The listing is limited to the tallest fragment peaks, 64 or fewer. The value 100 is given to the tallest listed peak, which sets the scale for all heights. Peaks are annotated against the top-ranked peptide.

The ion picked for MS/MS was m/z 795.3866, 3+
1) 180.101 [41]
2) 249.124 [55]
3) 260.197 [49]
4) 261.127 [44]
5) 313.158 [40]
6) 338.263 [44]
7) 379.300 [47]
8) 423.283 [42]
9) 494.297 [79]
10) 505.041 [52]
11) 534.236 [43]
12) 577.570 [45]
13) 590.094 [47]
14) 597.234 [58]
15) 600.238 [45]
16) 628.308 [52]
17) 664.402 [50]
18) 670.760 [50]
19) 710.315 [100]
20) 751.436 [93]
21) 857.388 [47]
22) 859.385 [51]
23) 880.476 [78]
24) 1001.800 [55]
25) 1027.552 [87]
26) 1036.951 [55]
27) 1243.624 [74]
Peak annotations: b7 (710.315) | y7 (751.436) | y9 (1027.552) | y4 (494.297) | y8 (880.476) | y11 (1243.624) | b6 (597.234) | y6 (664.402) | y2 (260.197) | b8 (857.388)
Possible peptides:
1) M[Oxidation]GSAYALFVGQSEFESGIYALK	90%
Modified residues: oxidation on M1; Monoisotopic mass: 2383.1406 Da; Precursor mass error: -1.1 ppm; Bonds covered: 10 of 21; From protein: Histidine--tRNA ligase (hisS, Q8KFT6); Position in protein: 379-400; Order not shown by the fragments: M1-A6, V9-Q11, S12-E13, G17-I18, Y19-A20, L21-K22

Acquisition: The material is from Chlorobaculum tepidum TLS. The sample: material: whole cell lysate; time: 40 hours post incubation. Protease: trypsin. Fragmentation was done with HCD.